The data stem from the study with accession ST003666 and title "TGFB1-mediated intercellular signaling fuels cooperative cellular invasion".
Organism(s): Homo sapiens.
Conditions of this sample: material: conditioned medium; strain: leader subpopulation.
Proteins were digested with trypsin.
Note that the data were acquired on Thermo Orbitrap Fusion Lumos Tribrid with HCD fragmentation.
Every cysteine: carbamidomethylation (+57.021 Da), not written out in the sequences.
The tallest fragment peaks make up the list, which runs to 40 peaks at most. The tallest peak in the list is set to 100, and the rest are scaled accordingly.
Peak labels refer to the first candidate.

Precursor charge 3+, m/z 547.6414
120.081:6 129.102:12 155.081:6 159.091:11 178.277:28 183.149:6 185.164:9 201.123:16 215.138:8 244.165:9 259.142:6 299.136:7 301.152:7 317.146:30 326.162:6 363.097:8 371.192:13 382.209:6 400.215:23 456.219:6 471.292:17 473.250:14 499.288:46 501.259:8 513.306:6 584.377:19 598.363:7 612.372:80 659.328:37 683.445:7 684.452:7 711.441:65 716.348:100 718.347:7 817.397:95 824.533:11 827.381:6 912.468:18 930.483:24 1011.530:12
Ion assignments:
- 317.146: y(4)
- 473.250: y(5) +R
- 659.328: y(6) +W
- 716.348: y(7) +G
- 817.397: y(8) +T
- 930.483: y(9) +L
- 301.152: b(3) +KGD
- 400.215: b(4) +V
- 499.288: b(5) +V
- 612.372: b(6) +I
- 711.441: b(7) +V
- 824.533: b(8) +L
- 299.136: y(4)-18
- 456.219: y(5)-17
- 912.468: y(9)-18
- 1011.530: y(10)-18
- 382.209: b(4)-18
- 471.292: a(5)
- 584.377: a(6)
- 683.445: a(7)
- 155.081: internal PG
- 215.138: internal LT
- 371.192: internal GDVV
- 501.259: internal TGWR
- 159.091: imm(W)
Putative peptide: KGDVVIVLTGWRPGSG
Probability correct: 99%
Other possibilities: nothing close
Molecular formula: C74H121N21O21
Calculated mass: 1639.9046 Da
Source protein: Pyruvate kinase PKM (PKM, P14618)
Residues: 505-520
Observed mass: 1639.902 Da